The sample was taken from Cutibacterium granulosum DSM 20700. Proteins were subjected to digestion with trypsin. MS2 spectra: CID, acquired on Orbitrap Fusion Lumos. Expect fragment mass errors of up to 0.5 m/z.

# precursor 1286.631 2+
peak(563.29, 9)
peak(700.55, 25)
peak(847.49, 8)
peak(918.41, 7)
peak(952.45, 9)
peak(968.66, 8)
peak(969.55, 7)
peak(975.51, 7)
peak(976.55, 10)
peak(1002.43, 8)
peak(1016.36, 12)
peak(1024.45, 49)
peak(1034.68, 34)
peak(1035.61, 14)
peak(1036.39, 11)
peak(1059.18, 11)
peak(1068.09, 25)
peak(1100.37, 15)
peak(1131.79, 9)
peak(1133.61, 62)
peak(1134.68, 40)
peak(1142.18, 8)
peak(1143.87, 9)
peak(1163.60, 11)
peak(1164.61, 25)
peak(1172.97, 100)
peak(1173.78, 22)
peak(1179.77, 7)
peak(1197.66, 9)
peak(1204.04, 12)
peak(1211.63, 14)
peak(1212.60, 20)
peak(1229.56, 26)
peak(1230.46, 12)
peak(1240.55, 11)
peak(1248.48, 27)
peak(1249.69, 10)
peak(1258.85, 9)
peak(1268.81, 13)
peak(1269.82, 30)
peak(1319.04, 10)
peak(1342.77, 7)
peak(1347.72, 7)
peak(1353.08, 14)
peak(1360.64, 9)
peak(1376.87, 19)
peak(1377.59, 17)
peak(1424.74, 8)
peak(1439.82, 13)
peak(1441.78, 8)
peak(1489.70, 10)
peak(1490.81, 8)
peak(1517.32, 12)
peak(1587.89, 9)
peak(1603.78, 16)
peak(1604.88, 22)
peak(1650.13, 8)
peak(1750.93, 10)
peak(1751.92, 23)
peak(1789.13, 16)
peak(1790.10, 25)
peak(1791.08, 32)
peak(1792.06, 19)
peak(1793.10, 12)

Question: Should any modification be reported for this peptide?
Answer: Negative.

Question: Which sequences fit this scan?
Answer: DIPLSPAQFNIQDGTGAFHTMSPK
Certainty: almost certain

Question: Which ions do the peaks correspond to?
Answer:
y5	563.29
y6	700.55
y7	847.49
y8	918.41
y9	975.51
y11	1133.61
y12	1248.48
y13	1376.87
y14	1489.70
y15	1603.78
y16	1750.93
y19^2	1024.45
y22^2	1172.97
b13	1439.82
b9-NH3	952.45
b11-NH3	1179.77
y11 isotope	1134.68
y14 isotope	1490.81

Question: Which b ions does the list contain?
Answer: b13.

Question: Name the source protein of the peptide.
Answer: Lipoprotein (H641_06348, U1GHB6), residues 121 to 144 (not unique: other genes encoding it, 1).

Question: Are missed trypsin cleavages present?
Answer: No site was missed.